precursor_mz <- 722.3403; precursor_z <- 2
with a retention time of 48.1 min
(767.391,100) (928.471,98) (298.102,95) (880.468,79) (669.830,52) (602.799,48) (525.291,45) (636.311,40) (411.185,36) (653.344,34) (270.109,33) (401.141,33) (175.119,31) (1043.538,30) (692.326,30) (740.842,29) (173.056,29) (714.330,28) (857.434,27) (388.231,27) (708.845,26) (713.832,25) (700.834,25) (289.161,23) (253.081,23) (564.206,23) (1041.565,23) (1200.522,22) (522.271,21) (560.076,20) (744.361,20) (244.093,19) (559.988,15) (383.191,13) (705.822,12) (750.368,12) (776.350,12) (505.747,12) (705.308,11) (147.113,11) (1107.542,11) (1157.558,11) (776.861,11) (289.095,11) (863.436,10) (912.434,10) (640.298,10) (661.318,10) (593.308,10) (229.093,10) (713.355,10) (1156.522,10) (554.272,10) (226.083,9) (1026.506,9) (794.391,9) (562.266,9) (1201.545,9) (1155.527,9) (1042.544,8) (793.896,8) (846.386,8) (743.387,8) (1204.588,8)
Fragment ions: b1+ at 173.056 | y1+ at 175.119 | y2+ at 289.161 | y3+ at 388.231 | b3+ at 401.141 | y8++ at 522.271 | y4+ at 525.291 | b4+ at 564.206 | y10++ at 636.311 | y5+ at 653.344 | p-NH3++ at 713.832 | p-NH3++ isotope at 714.330 | y6-NH3+ at 750.368 | y6+ at 767.391 | y7-NH3+ at 863.436 | y7+ at 880.468 | y8-NH3+ at 1026.506 | y8+ at 1043.538 | b9+ at 1155.527 | b9+ isotope at 1156.522
Peptide call: [Carbamyl]-ENNYLNQHVNR - high
Modified residues: carbamylation on the N-terminus; Formula: C59H90N22O21; Theoretical neutral mass: 1442.6651 Da; Precursor mass error: +0.7 ppm; Share of listed intensity explained: 41%; Protein: Nucleolar and spindle-associated protein 1 (NUSAP1, Q9BXS6); Protein positions: 385-395; Neutral mass: 1442.666 Da; Residues whose order the peaks leave open: none

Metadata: The sample analysed here came from Homo sapiens. Sample details: strain: NB4; material: cells; medium: RPMI-1640; method: label-free nanoLC-MS/MS, Q Exactive, Top10 HCD. Proteins were digested with trypsin. The data were collected using HCD fragmentation.